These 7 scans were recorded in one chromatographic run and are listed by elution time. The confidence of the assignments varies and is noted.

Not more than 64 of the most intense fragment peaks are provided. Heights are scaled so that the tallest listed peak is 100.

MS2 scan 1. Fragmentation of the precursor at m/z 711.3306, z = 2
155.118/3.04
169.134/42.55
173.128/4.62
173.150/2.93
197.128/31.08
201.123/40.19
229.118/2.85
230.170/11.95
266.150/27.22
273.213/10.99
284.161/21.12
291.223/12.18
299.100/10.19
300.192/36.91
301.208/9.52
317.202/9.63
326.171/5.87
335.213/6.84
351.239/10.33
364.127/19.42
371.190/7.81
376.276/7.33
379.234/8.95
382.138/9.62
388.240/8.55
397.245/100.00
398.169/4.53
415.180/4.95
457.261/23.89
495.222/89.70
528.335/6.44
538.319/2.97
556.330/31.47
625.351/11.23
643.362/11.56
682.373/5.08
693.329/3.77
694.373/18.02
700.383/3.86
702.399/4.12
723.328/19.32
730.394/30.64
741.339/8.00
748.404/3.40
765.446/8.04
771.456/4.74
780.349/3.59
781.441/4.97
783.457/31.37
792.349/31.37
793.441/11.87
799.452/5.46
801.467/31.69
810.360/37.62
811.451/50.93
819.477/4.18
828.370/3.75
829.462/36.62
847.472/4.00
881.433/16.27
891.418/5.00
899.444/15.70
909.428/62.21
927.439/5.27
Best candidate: (tmt)-ASS(ph)VSSVPVS(ph)I
Conf.: fairly confident
PTMs: a TMT 6/10/11-plex tag on the N-terminus, phosphorylation on S3 and phosphorylation on S10
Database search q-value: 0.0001
Source protein: Kelch-like protein 31 (Klhl31, Q8BWA5)
Position in protein: 624-634
Stretches of unproven order: S3-S5, S10-I11
Annotated peaks:
* 299.10 = y2
* 398.17 = y3
* 495.22 = y4
* 301.21 = b1
* 388.24 = b2
* 741.34 = b5
* 828.37 = b6
* 927.44 = b7
* 201.12 = y2-H3PO4
* 300.19 = y3-H3PO4
* 397.25 = y4-H3PO4
* 457.26 = b3-H3PO4
* 556.33 = b4-H3PO4
* 643.36 = b5-H3PO4
* 723.33 = b5-H2O
* 730.39 = b6-H3PO4
* 810.36 = b6-H2O
* 829.46 = b7-H3PO4
* 909.43 = b7-H2O
* 273.21 = a1
* 899.44 = a7
* 169.13 = int(VP-CO)
* 197.13 = int(VP)
* 266.15 = int(SVP-H2O)
* 284.16 = int(SVP)
* 364.13 = int(PVS(ph))
* 371.19 = int(SSVP)
* 230.17 = whole tag

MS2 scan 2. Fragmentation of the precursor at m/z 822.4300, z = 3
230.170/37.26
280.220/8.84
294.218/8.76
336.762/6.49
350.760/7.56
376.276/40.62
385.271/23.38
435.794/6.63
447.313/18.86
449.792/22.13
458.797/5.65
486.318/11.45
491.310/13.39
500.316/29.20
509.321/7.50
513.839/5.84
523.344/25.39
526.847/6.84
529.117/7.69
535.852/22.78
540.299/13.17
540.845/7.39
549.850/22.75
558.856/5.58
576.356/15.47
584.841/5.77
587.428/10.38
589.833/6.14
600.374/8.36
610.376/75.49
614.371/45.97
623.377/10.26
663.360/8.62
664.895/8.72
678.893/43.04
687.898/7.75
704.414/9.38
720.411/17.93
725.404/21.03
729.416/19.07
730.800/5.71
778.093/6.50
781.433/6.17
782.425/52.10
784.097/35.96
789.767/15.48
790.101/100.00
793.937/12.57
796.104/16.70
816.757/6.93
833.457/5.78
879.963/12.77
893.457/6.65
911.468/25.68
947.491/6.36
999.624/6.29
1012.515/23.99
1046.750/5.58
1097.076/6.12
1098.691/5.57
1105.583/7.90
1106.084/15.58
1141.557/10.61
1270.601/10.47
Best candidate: (tmt)-K(tmt)LS(ph)ETVEETEGNSFK(tmt)
Conf.: fairly confident
Alternatives: (tmt)-K(tmt)LSET(ph)VEETEGNSFK(tmt), doubtful
Positional isomers that this scan does not fully resolve.
PTMs: a TMT 6/10/11-plex tag on the N-terminus, a TMT 6/10/11-plex tag on K1, phosphorylation on S3 and a TMT 6/10/11-plex tag on K15
Source protein: Titin (Ttn, A2ASS6)
Position in protein: 9142-9156
Stretches of unproven order: S3-E7, E8-E10, G11-N12
Annotated peaks (first sequence):
* 376.28 = y1
* 523.34 = y2
* 610.38 = y3
* 781.43 = y5
* 587.43 = b1
* 294.22 = b1 2+
* 350.76 = b2 2+
* 663.36 = b7 2+
* 893.46 = y6-NH3
* 385.27 = b3-H3PO4 2+
* 449.79 = b4-H3PO4 2+
* 999.62 = b5-H3PO4
* 500.32 = b5-H3PO4 2+
* 540.30 = b5-H2O 2+
* 1098.69 = b6-H3PO4
* 549.85 = b6-H3PO4 2+
* 589.83 = b6-H2O 2+
* 614.37 = b7-H3PO4 2+
* 678.89 = b8-H3PO4 2+
* 729.42 = b9-H3PO4 2+
* 793.94 = b10-H3PO4 2+
* 789.77 = precursor-H3PO4 3+
* 816.76 = precursor-NH3 3+
* 230.17 = whole tag

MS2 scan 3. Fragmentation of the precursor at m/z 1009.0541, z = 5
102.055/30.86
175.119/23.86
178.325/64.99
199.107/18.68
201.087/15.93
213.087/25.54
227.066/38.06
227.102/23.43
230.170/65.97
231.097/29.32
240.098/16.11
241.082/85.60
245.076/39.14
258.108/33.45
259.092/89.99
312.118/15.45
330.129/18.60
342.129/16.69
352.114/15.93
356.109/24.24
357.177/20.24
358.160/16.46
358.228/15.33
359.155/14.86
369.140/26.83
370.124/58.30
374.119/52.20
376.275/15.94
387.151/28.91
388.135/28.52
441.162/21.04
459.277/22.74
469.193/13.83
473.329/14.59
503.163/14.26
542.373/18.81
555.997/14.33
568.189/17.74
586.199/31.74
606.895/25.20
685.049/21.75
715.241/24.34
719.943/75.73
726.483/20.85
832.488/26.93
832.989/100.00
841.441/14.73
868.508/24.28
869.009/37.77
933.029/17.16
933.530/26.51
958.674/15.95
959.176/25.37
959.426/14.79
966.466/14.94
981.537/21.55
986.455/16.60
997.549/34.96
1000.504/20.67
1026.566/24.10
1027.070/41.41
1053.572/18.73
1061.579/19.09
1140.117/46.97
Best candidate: (ac)-SDEET(ph)EQVEEQYEEEEEAQEEEVQEEAPEPEEK(tmt)PRPK(tmt)
Conf.: tentative
Alternatives: (ac)-SDEETEQVEEQY(ph)EEEEEAQEEEVQEEAPEPEEK(tmt)PRPK(tmt), doubtful
Positional isomers that this scan does not fully resolve.
Source protein: Isoform B1e16 of Troponin T, fast skeletal muscle (Tnnt3, Q9QZ47-7)
Position in protein: 2-38
Annotated peaks (first sequence):
* 376.28 = y1
* 473.33 = y2
* 726.48 = y4
* 542.37 = y5 2+
* 606.90 = y6 2+
* 719.94 = y8 2+
* 832.99 = y10 2+
* 868.51 = y11 2+
* 933.03 = y12 2+
* 997.55 = y13 2+
* 1061.58 = y14 2+
* 245.08 = b2
* 374.12 = b3
* 503.16 = b4
* 227.07 = b2-H2O
* 356.11 = b3-H2O
* 586.20 = b5-H3PO4
* 715.24 = b6-H3PO4
* 102.06 = a1
* 312.12 = int(EEA-H2O)
* 330.13 = int(EEA)
* 357.18 = int(EQV)
* 358.16 = int(VEE)
* 369.14 = int(EEQ-H2O)
* 370.12 = int(EEE-H2O)
* 387.15 = int(EEQ)
* 388.14 = int(EEE)
* 230.17 = whole tag
* 869.01 = y11 2+ iso1
* 933.53 = y12 2+ iso1

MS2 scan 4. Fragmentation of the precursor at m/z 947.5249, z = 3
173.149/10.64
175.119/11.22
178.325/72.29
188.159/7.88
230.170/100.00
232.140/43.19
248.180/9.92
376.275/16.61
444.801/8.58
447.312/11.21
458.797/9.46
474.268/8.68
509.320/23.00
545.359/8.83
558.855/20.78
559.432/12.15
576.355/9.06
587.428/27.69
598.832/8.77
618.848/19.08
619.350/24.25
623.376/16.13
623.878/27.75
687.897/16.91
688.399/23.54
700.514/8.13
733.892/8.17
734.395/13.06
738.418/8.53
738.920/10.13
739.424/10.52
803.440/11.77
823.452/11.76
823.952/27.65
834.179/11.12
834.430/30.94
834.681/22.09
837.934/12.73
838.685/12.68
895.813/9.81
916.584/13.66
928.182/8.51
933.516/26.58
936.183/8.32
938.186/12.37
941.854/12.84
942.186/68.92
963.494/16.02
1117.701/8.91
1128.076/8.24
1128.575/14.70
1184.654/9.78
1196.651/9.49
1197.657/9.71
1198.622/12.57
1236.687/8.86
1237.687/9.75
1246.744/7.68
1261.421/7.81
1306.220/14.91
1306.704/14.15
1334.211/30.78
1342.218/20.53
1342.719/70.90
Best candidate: (tmt)-K(tmt)LSETVEETEGNSFK(tmt)LEGR
Conf.: confident
PTMs: a TMT 6/10/11-plex tag on the N-terminus, a TMT 6/10/11-plex tag on K1 and a TMT 6/10/11-plex tag on K15
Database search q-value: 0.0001
Source protein: Titin (Ttn, A2ASS6)
Position in protein: 9142-9160
Stretches of unproven order: S3-E4, G11-K15, L16-E17
Annotated peaks:
* 175.12 = y1
* 232.14 = y2
* 474.27 = y4
* 1236.69 = y9
* 618.85 = y9 2+
* 733.89 = y11 2+
* 587.43 = b1
* 700.51 = b2
* 916.58 = b4
* 458.80 = b4 2+
* 509.32 = b5 2+
* 558.86 = b6 2+
* 623.38 = b7 2+
* 687.90 = b8 2+
* 738.42 = b9 2+
* 559.43 = a1
* 941.85 = precursor-NH3 3+
* 230.17 = whole tag
* 619.35 = y9 2+ iso1
* 688.40 = b8 2+ iso1
* 734.40 = y11 2+ iso1
* 738.92 = b9 2+ iso1
* 739.42 = b9 2+ iso2
* 1237.69 = y9 iso1

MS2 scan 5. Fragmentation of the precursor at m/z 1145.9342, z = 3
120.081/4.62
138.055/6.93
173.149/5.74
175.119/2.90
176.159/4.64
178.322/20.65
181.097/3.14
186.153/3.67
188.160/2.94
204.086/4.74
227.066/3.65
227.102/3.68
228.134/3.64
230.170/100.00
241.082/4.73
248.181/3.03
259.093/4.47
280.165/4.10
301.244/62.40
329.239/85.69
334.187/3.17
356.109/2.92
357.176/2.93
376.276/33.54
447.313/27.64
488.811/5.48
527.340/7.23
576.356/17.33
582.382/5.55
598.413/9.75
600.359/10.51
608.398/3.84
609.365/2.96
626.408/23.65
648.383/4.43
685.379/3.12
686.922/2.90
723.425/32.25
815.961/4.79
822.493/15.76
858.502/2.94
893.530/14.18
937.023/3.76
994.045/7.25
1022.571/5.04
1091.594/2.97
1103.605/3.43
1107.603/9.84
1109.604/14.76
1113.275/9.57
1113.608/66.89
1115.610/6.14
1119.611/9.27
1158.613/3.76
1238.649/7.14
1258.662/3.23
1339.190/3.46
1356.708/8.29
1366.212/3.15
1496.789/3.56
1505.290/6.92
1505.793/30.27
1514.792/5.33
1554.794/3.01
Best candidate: (tmt)-VPTVPPRPGSSLSGS(ph)IENLESEAVFEAK(tmt)
Conf.: tentative
Alternatives: (tmt)-VPTVPPRPGSSLS(ph)GSIENLESEAVFEAK(tmt), doubtful; (tmt)-VPTVPPRPGS(ph)SLSGSIENLESEAVFEAK(tmt), doubtful; (tmt)-VPTVPPRPGSS(ph)LSGSIENLESEAVFEAK(tmt), doubtful
Positional isomers that this scan does not fully resolve.
Source protein: Striated muscle-specific serine/threonine-protein kinase (Speg, Q62407)
Position in protein: 2313-2340
Annotated peaks (first sequence):
* 376.28 = y1
* 447.31 = y2
* 576.36 = y3
* 723.43 = y4
* 822.49 = y5
* 893.53 = y6
* 1022.57 = y7
* 1109.60 = y8
* 1238.65 = y9
* 329.24 = b1
* 527.34 = b3
* 626.41 = b4
* 488.81 = b7 2+
* 609.37 = b10 2+
* 280.17 = y3-NH3 2+
* 1091.59 = y8-H2O
* 1356.71 = y24-H3PO4 2+
* 1505.29 = y27-H3PO4 2+
* 608.40 = b4-H2O
* 600.36 = b10-H2O 2+
* 815.96 = b15-H3PO4 2+
* 937.02 = b17-H3PO4 2+
* 994.05 = b18-H3PO4 2+
* 1158.61 = b21-H3PO4 2+
* 1258.66 = b23-H3PO4 2+
* 301.24 = a1
* 598.41 = a4
* 1113.28 = precursor-H3PO4 3+
* 228.13 = int(NL)
* 357.18 = int(IEN)
* 648.38 = int(PTVPPR)
* 120.08 = immonium F
* 230.17 = whole tag

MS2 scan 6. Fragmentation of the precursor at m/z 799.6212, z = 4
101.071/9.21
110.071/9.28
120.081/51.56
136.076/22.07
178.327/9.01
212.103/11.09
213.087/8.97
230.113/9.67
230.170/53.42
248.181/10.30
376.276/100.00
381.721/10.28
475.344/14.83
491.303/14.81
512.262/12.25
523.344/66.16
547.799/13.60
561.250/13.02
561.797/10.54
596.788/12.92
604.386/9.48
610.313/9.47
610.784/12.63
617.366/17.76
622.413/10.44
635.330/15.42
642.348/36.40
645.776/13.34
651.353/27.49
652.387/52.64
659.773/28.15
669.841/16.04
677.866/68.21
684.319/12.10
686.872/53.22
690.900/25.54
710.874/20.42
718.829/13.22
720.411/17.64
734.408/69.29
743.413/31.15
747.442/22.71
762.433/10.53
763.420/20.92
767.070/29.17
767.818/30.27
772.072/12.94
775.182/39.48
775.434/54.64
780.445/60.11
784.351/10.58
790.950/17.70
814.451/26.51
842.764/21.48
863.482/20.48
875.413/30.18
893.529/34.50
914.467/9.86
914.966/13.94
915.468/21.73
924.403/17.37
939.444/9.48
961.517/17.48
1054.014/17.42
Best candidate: (tmt)-RAGAEGS(ph)S(ph)NVFSMFDQTQIQEFK(tmt)
Conf.: fairly confident
PTMs: a TMT 6/10/11-plex tag on the N-terminus, phosphorylation on S7, phosphorylation on S8 and a TMT 6/10/11-plex tag on K23
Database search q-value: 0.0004
Source protein: Myosin regulatory light chain 11 (Myl11, P97457)
Position in protein: 9-31
Stretches of unproven order: R1-V10, F11-Q18
Annotated peaks:
* 376.28 = y1
* 523.34 = y2
* 652.39 = y3
* 780.45 = y4
* 893.53 = y5
* 659.77 = b10 2+
* 762.43 = y4-H2O
* 763.42 = y4-NH3
* 381.72 = y4-H2O 2+
* 561.25 = b9-H3PO4 2+
* 610.78 = b10-H3PO4 2+
* 684.32 = b11-H3PO4 2+
* 767.82 = b12-H2O 2+
* 924.40 = b15-H3PO4 2+
* 101.07 = immonium Q
* 120.08 = immonium F
* 230.17 = whole tag

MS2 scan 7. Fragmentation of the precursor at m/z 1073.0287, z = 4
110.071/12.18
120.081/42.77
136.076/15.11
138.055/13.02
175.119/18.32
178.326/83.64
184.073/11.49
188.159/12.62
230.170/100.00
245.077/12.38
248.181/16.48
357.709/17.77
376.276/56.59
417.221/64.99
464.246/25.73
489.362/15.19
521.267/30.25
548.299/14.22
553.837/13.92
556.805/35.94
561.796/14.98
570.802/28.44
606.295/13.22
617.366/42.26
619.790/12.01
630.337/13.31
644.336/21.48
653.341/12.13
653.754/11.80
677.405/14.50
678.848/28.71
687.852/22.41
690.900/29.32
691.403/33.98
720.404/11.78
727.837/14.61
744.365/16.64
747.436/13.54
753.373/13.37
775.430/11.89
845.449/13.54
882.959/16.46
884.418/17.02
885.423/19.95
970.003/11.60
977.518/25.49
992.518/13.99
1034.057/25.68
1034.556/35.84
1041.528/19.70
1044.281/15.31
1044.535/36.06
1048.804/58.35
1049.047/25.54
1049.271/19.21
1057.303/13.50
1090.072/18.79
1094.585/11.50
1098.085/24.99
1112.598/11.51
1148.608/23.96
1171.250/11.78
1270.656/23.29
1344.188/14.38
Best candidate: (tmt)-RAGAEGSS(ph)NVFSMFDQTQIQEFK(tmt)EAFTVIDQNR
Conf.: tentative
Alternatives: (tmt)-RAGAEGS(ph)SNVFSMFDQTQIQEFK(tmt)EAFTVIDQNR, tentative
Positional isomers that this scan does not fully resolve.
Source protein: Myosin regulatory light chain 11 (Myl11, P97457)
Position in protein: 9-41
Annotated peaks (first sequence):
* 175.12 = y1
* 417.22 = y3
* 845.45 = y7
* 992.52 = y8
* 775.43 = y11 2+
* 977.52 = y14 2+
* 1034.06 = y15 2+
* 1098.09 = y16 2+
* 1148.61 = y17 2+
* 357.71 = b5 2+
* 619.79 = b10 2+
* 464.25 = b8-H3PO4 2+
* 1041.53 = b9-H3PO4
* 521.27 = b9-H3PO4 2+
* 570.80 = b10-H3PO4 2+
* 644.34 = b11-H3PO4 2+
* 687.85 = b12-H3PO4 2+
* 727.84 = b12-H2O 2+
* 753.37 = b13-H3PO4 2+
* 884.42 = b15-H3PO4 2+
* 120.08 = immonium F
* 230.17 = whole tag
* 1034.56 = y15 2+ iso1

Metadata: The sample derives from Mus musculus. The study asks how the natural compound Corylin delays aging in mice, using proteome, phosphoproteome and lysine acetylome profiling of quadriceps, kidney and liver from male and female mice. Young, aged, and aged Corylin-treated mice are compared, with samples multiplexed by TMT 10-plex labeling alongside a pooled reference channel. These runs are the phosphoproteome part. Sample conditions: strain: C57BL/6J; material: quadriceps muscle; extract: TiO2 phosphopeptide enrichment (acetyl-lysine flow-through); sex: male; mixed groups: young, aged, aged + Corylin, pooled reference. Digest: trypsin. The instrument was Orbitrap Fusion Lumos.